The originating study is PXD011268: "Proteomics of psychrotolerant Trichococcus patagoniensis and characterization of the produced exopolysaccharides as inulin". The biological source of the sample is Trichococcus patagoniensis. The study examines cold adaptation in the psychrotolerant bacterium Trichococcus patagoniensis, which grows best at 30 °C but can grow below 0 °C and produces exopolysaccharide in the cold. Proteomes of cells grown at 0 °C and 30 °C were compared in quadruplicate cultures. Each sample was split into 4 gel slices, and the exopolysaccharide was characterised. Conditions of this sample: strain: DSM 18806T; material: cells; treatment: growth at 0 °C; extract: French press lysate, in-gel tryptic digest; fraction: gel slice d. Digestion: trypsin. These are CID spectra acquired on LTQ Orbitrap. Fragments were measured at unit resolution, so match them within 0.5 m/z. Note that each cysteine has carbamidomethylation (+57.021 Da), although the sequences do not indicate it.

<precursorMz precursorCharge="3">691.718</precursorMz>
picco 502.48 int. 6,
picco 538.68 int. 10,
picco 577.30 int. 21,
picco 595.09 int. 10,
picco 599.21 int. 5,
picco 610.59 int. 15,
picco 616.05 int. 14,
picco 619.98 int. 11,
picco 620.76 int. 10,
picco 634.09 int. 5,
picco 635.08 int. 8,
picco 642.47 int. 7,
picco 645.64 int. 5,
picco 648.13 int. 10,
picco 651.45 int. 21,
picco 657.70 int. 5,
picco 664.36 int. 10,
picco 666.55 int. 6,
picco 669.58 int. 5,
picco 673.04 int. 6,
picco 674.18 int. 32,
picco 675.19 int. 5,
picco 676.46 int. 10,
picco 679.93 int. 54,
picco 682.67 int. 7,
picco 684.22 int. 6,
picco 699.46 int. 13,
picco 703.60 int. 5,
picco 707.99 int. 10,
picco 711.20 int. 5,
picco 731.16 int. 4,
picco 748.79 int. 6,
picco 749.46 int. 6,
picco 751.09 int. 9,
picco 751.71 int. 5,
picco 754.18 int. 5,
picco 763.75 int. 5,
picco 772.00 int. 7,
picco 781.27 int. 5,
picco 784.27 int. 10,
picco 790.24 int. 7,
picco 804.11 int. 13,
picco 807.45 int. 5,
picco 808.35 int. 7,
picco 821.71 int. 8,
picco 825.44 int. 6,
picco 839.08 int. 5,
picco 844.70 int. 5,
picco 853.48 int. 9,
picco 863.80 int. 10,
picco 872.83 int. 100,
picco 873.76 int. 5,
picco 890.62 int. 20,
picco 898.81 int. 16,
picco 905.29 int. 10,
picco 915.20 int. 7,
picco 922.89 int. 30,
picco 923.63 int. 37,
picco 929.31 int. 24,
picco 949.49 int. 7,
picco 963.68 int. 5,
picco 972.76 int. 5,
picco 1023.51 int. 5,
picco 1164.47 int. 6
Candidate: DLTTDLLINERIVTTEAR (near certain)
Modifications: none
Elemental formula: C88H153N25O32
Theoretical neutral mass: 2072.1113 Da
Bond coverage: 7 of 17
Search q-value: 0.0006
Protein match: Large ribosomal subunit protein bL17 (rplQ, A0A2T5IP66)
Species: Trichococcus patagoniensis
Neutral mass: 2072.132 Da
Order not fixed by the main ion series: D1-L2, T4-L6, N9-I12, T14-R18
Identified fragments: 577.30 = y5, 676.46 = y6, 595.09 = y10²⁺, 651.45 = y11²⁺, 707.99 = y12²⁺, 872.83 = y15²⁺, 922.89 = y16²⁺, 616.05 = y16³⁺